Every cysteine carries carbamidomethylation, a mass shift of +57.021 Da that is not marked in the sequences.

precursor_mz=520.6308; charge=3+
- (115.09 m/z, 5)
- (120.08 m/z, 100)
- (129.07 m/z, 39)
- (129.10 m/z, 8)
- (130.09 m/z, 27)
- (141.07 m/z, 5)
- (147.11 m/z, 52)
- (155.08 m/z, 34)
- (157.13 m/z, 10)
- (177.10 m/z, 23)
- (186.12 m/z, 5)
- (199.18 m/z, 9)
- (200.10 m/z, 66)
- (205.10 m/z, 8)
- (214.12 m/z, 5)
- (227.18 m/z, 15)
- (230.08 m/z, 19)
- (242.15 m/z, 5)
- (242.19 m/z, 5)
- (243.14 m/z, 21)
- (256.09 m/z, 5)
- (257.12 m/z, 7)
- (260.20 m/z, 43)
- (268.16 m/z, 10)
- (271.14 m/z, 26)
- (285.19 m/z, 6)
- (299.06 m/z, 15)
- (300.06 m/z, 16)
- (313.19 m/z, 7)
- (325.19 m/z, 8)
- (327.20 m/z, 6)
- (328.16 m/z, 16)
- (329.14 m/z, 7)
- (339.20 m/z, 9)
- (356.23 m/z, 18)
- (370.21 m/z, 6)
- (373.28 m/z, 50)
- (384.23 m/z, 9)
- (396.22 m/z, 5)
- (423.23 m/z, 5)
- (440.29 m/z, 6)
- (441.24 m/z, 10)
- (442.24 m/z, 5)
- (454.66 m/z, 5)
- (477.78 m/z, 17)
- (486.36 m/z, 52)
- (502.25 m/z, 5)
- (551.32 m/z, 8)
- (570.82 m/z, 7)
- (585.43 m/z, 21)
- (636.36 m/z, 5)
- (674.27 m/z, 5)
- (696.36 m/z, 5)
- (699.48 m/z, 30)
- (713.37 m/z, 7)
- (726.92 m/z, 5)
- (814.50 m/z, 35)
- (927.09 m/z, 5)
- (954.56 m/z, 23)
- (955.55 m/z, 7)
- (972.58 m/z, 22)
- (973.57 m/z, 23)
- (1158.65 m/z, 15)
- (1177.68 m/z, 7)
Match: AGAALGFGTDNVILIK (firm, 99%)
Mods: none; Mass error: -0.8 ppm; Share of listed intensity explained: 78%; Bonds covered: 13 of 15; Source protein: Glutamate decarboxylase 1 (GAD1, Q99259); Location: 297-312; Species: Homo sapiens; Order not shown by the fragments: A1-G2, G8-T9
Assigned peaks:
120.08: imm. F
129.07: b2
129.10: y1-H2O
130.09: y1-NH3
147.11: y1
177.10: internal GF-CO
186.12: internal NV-CO
199.18: internal IL-CO
200.10: b3
205.10: internal GF
214.12: internal NV
227.18: internal IL
230.08: internal DN
242.15: internal ALG
242.19: y2-H2O
243.14: a4
260.20: y2
271.14: b4
313.19: internal GAAL
327.20: internal NVI
329.14: internal DNV
356.23: a5
373.28: y3
384.23: b5
423.23: b6-H2O
440.29: internal NVIL
441.24: b6
477.78: y9-H2O^2+
486.36: y4
551.32: y10-H2O^2+
585.43: y5
699.48: y6
814.50: y7
954.56: y9-H2O
955.55: y9-NH3
972.58: y9
1158.65: y11-H2O

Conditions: Origin (species): Homo sapiens. The proteins had been digested by trypsin. Tandem mass spectra were obtained by HCD.